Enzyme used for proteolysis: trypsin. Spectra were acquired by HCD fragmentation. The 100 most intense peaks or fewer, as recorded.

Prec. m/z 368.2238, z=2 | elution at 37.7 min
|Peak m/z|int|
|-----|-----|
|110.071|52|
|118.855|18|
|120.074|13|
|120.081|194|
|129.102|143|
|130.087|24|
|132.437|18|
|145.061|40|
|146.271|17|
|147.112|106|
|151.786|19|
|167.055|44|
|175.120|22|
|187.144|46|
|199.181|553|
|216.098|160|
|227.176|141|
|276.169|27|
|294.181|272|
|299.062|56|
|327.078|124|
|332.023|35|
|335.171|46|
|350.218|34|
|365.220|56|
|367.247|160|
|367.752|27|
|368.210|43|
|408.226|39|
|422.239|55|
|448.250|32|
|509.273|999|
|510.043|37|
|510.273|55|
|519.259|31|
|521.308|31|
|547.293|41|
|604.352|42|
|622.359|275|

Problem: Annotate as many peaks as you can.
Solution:
120.081,imm(F)
129.102,y1-H2O
130.087,y1-NH3
145.061,SG internal
147.112,y1
199.181,a2
216.098,SGA internal
227.176,b2
276.169,y2-H2O
294.181,y2
365.220,y3
422.239,y4
509.273,y5
510.273,y5+i
604.352,y6-H2O
622.359,y6

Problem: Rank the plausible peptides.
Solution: LLSGAFK, probability 99%

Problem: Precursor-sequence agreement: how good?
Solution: The m/z should be 368.2236 in theory, so the error is +0.5 ppm.

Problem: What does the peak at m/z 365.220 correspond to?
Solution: Ion y3 is the peak at m/z 365.220: the last 3 residues (AFK), charge 1+.